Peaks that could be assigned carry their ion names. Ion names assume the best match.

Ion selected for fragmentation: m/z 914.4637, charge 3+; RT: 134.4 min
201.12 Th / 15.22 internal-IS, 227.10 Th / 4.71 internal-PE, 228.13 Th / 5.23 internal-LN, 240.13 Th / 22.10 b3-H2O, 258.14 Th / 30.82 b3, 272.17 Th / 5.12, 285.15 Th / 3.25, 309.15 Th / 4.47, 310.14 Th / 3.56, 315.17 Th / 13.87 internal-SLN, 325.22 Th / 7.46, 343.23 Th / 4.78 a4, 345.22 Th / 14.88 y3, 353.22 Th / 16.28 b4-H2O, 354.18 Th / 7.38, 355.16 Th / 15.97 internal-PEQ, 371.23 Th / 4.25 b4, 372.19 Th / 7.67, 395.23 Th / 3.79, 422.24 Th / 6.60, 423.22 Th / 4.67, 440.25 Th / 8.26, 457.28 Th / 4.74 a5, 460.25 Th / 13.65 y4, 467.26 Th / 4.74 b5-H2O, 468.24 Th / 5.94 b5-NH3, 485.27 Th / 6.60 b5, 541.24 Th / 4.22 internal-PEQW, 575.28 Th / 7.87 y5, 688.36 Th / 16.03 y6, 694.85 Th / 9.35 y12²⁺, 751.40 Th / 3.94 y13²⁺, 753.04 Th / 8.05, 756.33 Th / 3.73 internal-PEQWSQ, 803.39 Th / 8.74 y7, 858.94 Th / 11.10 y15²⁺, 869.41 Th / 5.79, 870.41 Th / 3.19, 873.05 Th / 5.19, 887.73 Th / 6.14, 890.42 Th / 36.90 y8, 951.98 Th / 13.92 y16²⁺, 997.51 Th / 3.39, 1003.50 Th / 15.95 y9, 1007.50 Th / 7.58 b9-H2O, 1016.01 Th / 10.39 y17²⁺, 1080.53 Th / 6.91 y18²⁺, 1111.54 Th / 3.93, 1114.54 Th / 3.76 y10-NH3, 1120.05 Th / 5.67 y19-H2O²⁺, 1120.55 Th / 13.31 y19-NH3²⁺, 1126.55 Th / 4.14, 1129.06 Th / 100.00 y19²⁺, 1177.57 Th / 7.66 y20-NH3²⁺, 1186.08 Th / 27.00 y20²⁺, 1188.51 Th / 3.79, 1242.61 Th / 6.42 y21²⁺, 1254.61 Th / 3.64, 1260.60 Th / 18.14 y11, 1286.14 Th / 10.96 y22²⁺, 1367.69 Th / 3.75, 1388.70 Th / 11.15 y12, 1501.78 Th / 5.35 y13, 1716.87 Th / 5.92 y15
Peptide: GISLNPEQWSQLKEQISDIDDAVR
Confidence: 99%
Also possible: none in contention
Monoisotopic mass: 2740.3668 Da
Share of listed intensity explained: 83%
Bonds covered: 18 of 23
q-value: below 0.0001
Taxon: Homo sapiens
Precursor neutral mass: 2740.369 Da

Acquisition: Organisms in this study: Homo sapiens and Mus musculus. Proteolysis was carried out with trypsin. MS/MS acquired on Q Exactive.